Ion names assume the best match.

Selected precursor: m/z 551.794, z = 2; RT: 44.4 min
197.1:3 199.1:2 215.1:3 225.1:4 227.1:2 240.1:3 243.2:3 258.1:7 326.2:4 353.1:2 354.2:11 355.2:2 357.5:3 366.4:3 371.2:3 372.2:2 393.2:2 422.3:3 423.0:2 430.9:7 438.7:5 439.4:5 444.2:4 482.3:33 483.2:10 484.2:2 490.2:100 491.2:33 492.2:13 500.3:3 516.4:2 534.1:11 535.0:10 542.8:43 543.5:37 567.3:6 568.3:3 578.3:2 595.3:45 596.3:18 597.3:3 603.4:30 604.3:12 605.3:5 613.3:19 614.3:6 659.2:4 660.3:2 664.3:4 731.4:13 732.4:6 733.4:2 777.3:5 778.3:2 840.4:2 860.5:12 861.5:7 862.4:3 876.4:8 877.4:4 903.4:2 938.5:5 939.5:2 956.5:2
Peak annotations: 393.2 is y3 | 490.2 is y4 | 603.4 is y5 | 731.4 is y6 | 860.5 is y7 | 243.2 is b2 | 500.3 is b4 | 613.3 is b5 | 956.5 is b8 | 225.1 is b2-18 | 354.2 is b3-18 | 482.3 is b4-18 | 595.3 is b5-18 | 840.4 is b7-17 | 938.5 is b8-18 | 215.1 is a2 | 542.8 is parent-18^2 | 491.2 is y4 13C | 604.3 is y5 13C | 614.3 is b5 13C | 732.4 is y6 13C | 861.5 is y7 13C
Matches:
1. EIEQLPM(ox)VK 99%
Modified residues: oxidation on M7
Molecular formula: C48H83N11O16S
Explained intensity: 64%
Bonds covered: 6 of 8
From protein: PTS system trehalose-specific EIIBC component (treB, P36672)
Observed mass: 1101.573 Da
Order not fixed by the main ion series: E1-I2, M7-V8

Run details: The sample is from Escherichia coli. Conditions of this sample: method: C18 nanoLC, Orbitrap Fusion Lumos, positive mode, DDA CID. The proteins were cleaved with trypsin. Peptides were fragmented with CID. Low-resolution MS/MS; allow 0.5 m/z on fragment masses.